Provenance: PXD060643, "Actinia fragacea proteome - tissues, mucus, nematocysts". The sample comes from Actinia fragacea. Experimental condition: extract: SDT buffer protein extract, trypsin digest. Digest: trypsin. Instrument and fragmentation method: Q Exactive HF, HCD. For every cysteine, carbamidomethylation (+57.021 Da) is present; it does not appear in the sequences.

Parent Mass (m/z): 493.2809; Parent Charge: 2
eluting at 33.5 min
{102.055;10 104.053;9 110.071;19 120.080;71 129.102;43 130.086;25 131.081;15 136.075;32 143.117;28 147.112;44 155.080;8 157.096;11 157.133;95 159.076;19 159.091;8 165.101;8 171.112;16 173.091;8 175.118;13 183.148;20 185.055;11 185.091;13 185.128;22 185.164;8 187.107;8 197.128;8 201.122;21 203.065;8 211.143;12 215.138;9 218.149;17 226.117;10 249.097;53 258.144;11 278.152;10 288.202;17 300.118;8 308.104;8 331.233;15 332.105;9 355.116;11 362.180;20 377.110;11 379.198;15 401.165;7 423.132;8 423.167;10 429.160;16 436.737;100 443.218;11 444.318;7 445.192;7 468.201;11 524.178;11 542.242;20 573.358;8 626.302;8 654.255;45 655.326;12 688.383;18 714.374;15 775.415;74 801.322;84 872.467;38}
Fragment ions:
immonium E: 102.055
y1-18: 129.102
y1-17: 130.086
y1: 147.112
a2: 183.148
y2-17: 201.122
b2: 211.143
y2: 218.149
internal-PSD: 300.118
y3: 331.233
internal-SDE: 332.105
internal-PSDE: 429.160
y8^2: 436.737
y4: 444.318
internal-SDEI: 445.192
b5: 542.242
y5: 573.358
b6: 655.326
y6: 688.383
y7: 775.415
y8: 872.467
Shortlist:
  LPSDEILAK | 0.99
Calculated monoisotopic mass: 984.5492 Da
Mass error: -1.9 ppm
Explained intensity: 39%
Bonds covered: 8 of 8
Protein match: Copper transport protein ATOX1 (LOC116308773, A0A6P8J5W7)
Observed mass: 984.547 Da
Termini: one end was not made by the enzyme